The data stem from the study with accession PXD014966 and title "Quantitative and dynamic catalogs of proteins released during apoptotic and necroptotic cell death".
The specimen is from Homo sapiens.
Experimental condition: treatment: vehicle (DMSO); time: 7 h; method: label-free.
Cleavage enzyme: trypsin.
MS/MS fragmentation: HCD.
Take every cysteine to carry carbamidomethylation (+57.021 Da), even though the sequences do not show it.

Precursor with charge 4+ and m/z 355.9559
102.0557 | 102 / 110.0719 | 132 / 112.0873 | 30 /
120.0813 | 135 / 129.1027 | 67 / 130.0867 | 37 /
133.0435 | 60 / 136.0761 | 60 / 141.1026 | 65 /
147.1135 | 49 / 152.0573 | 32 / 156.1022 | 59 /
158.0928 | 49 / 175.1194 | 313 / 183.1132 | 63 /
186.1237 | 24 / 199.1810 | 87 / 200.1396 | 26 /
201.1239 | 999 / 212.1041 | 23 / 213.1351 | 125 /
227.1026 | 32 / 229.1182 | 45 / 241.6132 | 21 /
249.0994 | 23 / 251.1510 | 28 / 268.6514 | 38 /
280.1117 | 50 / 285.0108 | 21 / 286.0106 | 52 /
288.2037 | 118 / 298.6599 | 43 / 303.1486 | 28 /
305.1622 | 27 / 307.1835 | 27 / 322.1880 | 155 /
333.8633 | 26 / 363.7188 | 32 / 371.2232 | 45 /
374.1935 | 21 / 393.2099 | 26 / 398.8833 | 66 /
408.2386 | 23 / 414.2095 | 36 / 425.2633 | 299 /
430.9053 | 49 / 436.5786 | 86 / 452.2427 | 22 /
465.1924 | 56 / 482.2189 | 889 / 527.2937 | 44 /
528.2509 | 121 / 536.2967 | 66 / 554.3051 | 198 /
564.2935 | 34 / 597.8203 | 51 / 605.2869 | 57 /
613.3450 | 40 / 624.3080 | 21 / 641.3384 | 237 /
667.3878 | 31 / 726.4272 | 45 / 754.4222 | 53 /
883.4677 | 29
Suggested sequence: ILARGENLEHLR
Probability: 99%
Mass error: -0.1 ppm
Matched intensity: 33%
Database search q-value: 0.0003
Residues the ladder does not order: A3-N7
Matched peaks:
102.0557 | 102 = imm(E) / 110.0719 | 132 = imm(H) / 112.0873 | 30 = imm(R-NH3) /
120.0813 | 135 = ? / 129.1027 | 67 = ? / 130.0867 | 37 = ? /
133.0435 | 60 = ? / 136.0761 | 60 = ? / 141.1026 | 65 = ? /
147.1135 | 49 = ? / 152.0573 | 32 = ? / 156.1022 | 59 = ? /
158.0928 | 49 = y1-NH3 / 175.1194 | 313 = y1 / 183.1132 | 63 = ? /
186.1237 | 24 = ? / 199.1810 | 87 = a2 / 200.1396 | 26 = ? /
201.1239 | 999 = ? / 212.1041 | 23 = ? / 213.1351 | 125 = y3++ /
227.1026 | 32 = ? / 229.1182 | 45 = ? / 241.6132 | 21 = ? /
249.0994 | 23 = ? / 251.1510 | 28 = ? / 268.6514 | 38 = y4-H2O++ /
280.1117 | 50 = ? / 285.0108 | 21 = ? / 286.0106 | 52 = ? /
288.2037 | 118 = y2 / 298.6599 | 43 = ? / 303.1486 | 28 = ? /
305.1622 | 27 = ? / 307.1835 | 27 = ? / 322.1880 | 155 = ? /
333.8633 | 26 = ? / 363.7188 | 32 = ? / 371.2232 | 45 = ? /
374.1935 | 21 = ? / 393.2099 | 26 = ? / 398.8833 | 66 = y10+++ /
408.2386 | 23 = y3-NH3 / 414.2095 | 36 = int(ARGE) / 425.2633 | 299 = y3 /
430.9053 | 49 = ? / 436.5786 | 86 = y11+++ / 452.2427 | 22 = ? /
465.1924 | 56 = ? / 482.2189 | 889 = ? / 527.2937 | 44 = ? /
528.2509 | 121 = ? / 536.2967 | 66 = y4-H2O / 554.3051 | 198 = y4 /
564.2935 | 34 = ? / 597.8203 | 51 = y10++ / 605.2869 | 57 = ? /
613.3450 | 40 = ? / 624.3080 | 21 = ? / 641.3384 | 237 = ? /
667.3878 | 31 = y5 / 726.4272 | 45 = a7 / 754.4222 | 53 = b7 /
883.4677 | 29 = ?